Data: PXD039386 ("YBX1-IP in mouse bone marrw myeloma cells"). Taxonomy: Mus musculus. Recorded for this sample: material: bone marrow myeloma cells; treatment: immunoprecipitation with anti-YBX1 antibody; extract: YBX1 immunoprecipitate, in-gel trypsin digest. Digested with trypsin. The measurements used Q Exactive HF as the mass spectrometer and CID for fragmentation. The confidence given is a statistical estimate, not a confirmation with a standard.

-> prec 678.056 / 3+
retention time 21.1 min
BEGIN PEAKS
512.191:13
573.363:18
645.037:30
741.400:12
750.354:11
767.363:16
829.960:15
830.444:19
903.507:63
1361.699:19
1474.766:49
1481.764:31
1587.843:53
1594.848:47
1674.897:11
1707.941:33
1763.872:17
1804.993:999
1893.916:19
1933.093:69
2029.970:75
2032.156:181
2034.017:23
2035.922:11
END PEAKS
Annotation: y5 at 573.363, y12 at 1481.764, y12++ at 741.400, y13 at 1594.848, y14 at 1707.941, y15 at 1804.993, y16 at 1933.093, y16+++ at 645.037, parent at 2032.156
Proposed peptide: VKPLLNSIRH[+57.0215]EDELLAK (25%); else VKPLLNSIRHE[+57.0215]DELLAK (5%); else VKPLLNSIRHED[+57.0215]ELLAK (5%); else something unlisted (65%)
Same sequence; the site is what is uncertain.